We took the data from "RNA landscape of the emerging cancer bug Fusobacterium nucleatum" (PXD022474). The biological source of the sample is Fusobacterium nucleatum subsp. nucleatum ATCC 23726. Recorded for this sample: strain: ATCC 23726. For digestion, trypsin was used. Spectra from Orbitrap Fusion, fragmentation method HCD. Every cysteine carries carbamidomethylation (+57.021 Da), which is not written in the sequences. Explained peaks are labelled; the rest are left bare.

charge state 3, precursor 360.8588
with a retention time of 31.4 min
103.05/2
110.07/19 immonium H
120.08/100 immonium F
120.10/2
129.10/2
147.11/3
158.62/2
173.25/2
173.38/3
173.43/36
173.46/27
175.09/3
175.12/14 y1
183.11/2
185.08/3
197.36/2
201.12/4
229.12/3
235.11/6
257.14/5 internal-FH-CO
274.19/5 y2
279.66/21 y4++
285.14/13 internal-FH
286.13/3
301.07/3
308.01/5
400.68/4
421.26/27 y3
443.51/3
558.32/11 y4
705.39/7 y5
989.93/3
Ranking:
1) FLDFHFVR	firm
Formula: C54H73N13O11
Precursor error: -0.6 ppm
Matched intensity: 64%
Bonds covered: 5 of 7
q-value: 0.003
Organism: Fusobacterium nucleatum
Precursor neutral mass: 1079.555 Da
Order not fixed by the main ion series: F1-D3